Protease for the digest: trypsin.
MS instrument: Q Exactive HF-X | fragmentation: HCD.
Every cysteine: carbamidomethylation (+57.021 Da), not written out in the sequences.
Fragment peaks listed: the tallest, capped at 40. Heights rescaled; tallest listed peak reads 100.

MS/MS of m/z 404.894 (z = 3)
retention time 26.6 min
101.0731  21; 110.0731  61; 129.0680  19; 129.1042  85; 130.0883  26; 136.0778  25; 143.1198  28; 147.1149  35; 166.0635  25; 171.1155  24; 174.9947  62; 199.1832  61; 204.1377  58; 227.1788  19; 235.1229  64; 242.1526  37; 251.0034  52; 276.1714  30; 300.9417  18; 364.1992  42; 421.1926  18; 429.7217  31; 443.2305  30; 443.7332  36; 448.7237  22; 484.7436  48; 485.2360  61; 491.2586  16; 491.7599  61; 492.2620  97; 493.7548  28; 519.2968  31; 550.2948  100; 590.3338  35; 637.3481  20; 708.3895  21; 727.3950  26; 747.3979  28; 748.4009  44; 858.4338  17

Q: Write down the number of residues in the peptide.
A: 10 residues long.

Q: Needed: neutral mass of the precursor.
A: It is 1211.660 Da, since (m/z − 1.00728) × 3 gives that value.

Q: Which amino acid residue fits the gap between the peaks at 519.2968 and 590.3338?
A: Between the peaks lies a gap of 71.0370, matching alanine (A), for which the residue mass is 71.0371.

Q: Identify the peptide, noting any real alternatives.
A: ILQMHAN[+0.9840]TRK
Confidence: 85%
Not ruled out: anything else, 15%

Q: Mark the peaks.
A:
101.07: imm. Q
110.07: imm. H
129.10: y1-H2O
130.09: y1-NH3
147.11: y1
199.18: a2
227.18: b2
364.20: y6 2+
429.72: y7 2+
484.74: y8-H2O 2+
485.24: y8-NH3 2+
493.75: y8 2+
519.30: y4
550.29: y9 2+
590.33: y5
727.40: y6
858.43: y7